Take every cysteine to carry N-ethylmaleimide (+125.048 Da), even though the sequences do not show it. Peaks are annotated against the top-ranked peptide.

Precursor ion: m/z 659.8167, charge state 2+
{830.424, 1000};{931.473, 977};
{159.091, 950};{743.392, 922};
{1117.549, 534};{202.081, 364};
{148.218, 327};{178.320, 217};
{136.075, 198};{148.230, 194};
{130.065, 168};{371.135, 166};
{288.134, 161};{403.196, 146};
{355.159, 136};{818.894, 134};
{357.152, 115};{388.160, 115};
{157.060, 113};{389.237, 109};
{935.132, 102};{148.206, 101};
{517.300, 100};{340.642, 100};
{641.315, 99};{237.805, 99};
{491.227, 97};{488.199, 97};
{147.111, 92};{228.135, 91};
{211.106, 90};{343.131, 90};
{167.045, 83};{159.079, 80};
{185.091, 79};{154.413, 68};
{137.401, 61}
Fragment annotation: 147.111 [y1 +K]; 389.237 [y3 +LE]; 517.300 [y4 +Q]; 743.392 [y6 +PE]; 830.424 [y7 +S]; 931.473 [y8 +T]; 1117.549 [y9 +W]; 202.081 [b2 +SN]; 388.160 [b3 +W]; 371.135 [b3-NH3]; 185.091 [int. SP]; 288.134 [int. WT]; 355.159 [int. PEQ]; 159.091 [Imm-W]
Rank 1: SNWTSPEQLEK
Certainty: secure, 99%
Modifications: none
Elemental formula: C57H87N15O21
Precursor error: -0.9 ppm
Protein: SRR1-like domain-containing protein (FGENESH: predicted gene_7.64, A0A0K3CFV1)
Species: Rhodotorula toruloides
Observed mass: 1317.619 Da
Order taken from the database: S1-N2, P6-E7, L9-E10

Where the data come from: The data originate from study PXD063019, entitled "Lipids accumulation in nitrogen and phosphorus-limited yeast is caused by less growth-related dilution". Organisms in this study: Yarrowia lipolytica and Rhodotorula toruloides. The sample: strain: IFO0880; material: cells; method: label-free data-dependent acquisition, Orbitrap Fusion Lumos. The peptides result from digestion with trypsin. Fragmentation mode: HCD.